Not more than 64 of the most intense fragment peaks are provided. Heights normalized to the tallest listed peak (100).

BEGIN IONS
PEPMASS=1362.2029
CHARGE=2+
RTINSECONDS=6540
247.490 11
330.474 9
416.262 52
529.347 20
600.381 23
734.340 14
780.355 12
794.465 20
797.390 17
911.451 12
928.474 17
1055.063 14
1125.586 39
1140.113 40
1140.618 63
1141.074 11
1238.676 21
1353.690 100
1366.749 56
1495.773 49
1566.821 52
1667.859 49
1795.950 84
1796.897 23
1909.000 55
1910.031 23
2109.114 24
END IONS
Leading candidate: NSQDGISLIQTAEGALTETH[+57.0215]AILQR, probability 90%
Modifications: carbamidomethylation on H20
Elemental formula: C114H191N35O42
Theoretical neutral mass: 2722.3886 Da
Share of listed intensity explained: 89%
Protein: Flagellin (hag, P02968)
Fragment matches: 416.262 -> y3, 529.347 -> y4, 600.381 -> y5, 794.465 -> y6, 1125.586 -> y9, 1238.676 -> y10, 1366.749 -> y12, 1495.773 -> y13, 1566.821 -> y14, 1667.859 -> y15, 1795.950 -> y16, 1909.000 -> y17, 2109.114 -> y19, 1055.063 -> y19^2, 1140.113 -> y21^2, 928.474 -> b9, 797.390 -> b8-H2O, 911.451 -> b9-NH3, 1353.690 -> precursor-NH3^2, 1140.618 -> y21^2 iso1

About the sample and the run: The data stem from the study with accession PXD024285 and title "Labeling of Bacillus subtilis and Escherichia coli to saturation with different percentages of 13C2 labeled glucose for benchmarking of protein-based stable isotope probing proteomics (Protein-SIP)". Species in the dataset: Escherichia coli and Bacillus subtilis subsp. subtilis 6051-HGW. Cell pellets lysed in SDS/DTT buffer at 95 °C, FASP tryptic digestion; 400-800 ng peptides on C18 precolumn and 50 cm PepMap C18 column, 140 min gradient, Q Exactive Plus, MS1 resolution 70,000, data-dependent MS/MS. The digesting enzyme was trypsin. Note that the data were acquired on Q Exactive Plus with HCD fragmentation.